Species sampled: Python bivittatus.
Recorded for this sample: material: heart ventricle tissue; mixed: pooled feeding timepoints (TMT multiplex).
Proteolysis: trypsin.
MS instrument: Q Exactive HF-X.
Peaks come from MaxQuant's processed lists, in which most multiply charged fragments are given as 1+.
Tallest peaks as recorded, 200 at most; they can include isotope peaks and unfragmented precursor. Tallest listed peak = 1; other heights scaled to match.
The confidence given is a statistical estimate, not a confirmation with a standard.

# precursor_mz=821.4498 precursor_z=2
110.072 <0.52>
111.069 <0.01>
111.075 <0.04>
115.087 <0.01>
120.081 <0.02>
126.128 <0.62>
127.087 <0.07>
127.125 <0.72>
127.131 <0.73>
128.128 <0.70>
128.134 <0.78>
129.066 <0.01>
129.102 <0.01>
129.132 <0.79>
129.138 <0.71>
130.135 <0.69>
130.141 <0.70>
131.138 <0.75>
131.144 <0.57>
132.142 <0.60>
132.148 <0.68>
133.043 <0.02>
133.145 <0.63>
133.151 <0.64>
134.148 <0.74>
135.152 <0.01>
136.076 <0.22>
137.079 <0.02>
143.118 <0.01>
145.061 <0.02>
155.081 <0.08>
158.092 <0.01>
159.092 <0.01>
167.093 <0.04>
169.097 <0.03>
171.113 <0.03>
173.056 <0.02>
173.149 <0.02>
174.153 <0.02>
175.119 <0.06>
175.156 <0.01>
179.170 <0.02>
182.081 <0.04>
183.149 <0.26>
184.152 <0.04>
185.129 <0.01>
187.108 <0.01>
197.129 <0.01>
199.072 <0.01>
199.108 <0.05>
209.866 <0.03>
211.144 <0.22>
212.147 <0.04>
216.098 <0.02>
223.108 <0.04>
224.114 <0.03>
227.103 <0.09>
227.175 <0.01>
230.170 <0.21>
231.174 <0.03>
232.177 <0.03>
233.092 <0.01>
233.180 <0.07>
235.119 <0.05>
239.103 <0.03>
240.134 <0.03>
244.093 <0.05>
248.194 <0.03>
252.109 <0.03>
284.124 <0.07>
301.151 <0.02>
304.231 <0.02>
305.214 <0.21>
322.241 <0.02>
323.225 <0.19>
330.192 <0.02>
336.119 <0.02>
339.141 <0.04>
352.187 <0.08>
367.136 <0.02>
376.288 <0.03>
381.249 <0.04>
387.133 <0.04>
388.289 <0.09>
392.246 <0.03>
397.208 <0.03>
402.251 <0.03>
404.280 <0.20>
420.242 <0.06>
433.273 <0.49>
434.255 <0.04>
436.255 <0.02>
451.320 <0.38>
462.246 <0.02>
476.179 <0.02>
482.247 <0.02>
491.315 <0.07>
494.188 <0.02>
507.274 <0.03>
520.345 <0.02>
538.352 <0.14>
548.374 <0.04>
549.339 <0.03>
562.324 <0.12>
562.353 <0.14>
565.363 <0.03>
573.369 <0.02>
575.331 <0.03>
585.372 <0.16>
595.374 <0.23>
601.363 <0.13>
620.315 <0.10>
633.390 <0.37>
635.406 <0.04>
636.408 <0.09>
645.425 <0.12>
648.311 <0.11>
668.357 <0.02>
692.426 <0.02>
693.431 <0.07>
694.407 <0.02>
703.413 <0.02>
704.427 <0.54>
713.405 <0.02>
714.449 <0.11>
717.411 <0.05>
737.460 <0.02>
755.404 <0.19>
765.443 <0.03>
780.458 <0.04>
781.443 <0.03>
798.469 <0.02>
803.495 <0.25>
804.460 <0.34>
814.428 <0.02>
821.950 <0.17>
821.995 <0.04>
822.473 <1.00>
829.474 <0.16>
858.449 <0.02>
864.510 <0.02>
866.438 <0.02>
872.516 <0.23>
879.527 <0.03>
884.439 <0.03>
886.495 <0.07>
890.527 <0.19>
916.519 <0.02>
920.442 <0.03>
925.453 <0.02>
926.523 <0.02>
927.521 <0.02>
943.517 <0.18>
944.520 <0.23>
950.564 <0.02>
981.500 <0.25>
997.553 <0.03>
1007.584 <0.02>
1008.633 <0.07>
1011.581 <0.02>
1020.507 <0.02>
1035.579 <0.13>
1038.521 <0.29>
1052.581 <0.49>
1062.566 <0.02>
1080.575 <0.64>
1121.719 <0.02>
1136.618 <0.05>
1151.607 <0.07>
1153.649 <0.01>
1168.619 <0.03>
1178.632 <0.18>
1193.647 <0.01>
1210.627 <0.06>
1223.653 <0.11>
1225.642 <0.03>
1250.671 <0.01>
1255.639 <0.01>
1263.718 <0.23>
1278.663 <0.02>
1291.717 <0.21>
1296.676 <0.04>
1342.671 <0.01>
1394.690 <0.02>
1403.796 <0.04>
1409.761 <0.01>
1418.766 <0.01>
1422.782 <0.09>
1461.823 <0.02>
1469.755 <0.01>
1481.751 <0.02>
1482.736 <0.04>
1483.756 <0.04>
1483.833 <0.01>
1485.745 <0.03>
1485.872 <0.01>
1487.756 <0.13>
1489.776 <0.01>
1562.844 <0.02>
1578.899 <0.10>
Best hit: [+304.2071]-QPAIDGGHPILGY (0.99)
Modifications: a TMTpro tag on the N-terminus
Elemental formula: C69[13C]7H117N17[15N]2O21
Theoretical neutral mass: 1640.8847 Da
Error: +0.2 ppm
Protein's organism: Python bivittatus
Residues the ladder does not order: P2-A3, P9-I10
Ions assigned: 110.072 is H immonium, 111.075 is H immonium isotope, 126.128 is reporter, 127.125 is reporter, 127.131 is reporter, 128.128 is reporter, 128.134 is reporter, 129.132 is reporter, 129.138 is reporter, 130.135 is reporter, 130.141 is reporter, 131.138 is reporter, 131.144 is reporter, 132.142 is reporter, 132.148 is reporter, 133.145 is reporter, 133.151 is reporter, 134.148 is reporter, 135.152 is reporter, 136.076 is Y immonium, 137.079 is Y immonium isotope, 182.081 is y(1), 239.103 is y(2), 252.109 is internal GGH, 305.214 is cleaved tag, 352.187 is y(3), 367.136 is internal DGGH, 381.249 is internal PILG, 397.208 is internal PAID, 433.273 is b(1), 562.324 is y(5), 573.369 is a(3), 601.363 is b(3), 714.449 is b(4), 829.474 is b(5), 886.495 is b(6), 943.517 is b(7), 1052.581 is a(8), 1062.566 is b(8)-H2O, 1080.575 is b(8), 1403.796 is b(11)